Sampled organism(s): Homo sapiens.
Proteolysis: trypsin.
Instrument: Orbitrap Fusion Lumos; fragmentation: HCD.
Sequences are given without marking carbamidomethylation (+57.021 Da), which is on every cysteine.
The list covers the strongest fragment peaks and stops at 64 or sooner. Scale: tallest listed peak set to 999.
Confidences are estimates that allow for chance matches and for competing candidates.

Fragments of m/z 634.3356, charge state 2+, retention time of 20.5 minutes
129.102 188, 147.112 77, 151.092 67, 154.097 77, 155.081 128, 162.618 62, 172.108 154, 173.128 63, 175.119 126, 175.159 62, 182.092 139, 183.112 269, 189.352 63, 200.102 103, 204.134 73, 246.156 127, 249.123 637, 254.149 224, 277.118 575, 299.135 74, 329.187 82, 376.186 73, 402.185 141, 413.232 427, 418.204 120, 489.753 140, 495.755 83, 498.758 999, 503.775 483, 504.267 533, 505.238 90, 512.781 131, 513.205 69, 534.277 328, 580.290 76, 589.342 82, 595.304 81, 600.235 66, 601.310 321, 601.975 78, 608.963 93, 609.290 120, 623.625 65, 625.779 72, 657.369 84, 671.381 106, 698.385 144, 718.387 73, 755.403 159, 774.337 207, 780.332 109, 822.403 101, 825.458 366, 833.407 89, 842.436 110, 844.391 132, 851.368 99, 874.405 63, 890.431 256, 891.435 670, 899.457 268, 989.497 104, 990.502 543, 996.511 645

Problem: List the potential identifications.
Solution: VTAPGSGPPAAASGK
Assignment confidence: 0.99

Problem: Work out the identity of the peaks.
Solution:
y1 147.112
y2 204.134
y8 698.385
y9 755.403
y10 842.436
y11 899.457
y12 996.511
y12^2 498.758
y13^2 534.277
y1-H2O 129.102
y12-H2O^2 489.753
b2-H2O 183.112
b3-H2O 254.149
a2 173.128
int(PGSG) 299.135

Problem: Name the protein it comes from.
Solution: Ubiquitin carboxyl-terminal hydrolase 31 (USP31, Q70CQ4), residues 4 to 18.

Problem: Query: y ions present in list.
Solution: y1, y2, y8, y9, y10, y11, y12 and y13.

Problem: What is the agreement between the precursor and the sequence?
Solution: The error is -0.1 ppm, given a calculated m/z of 634.3357.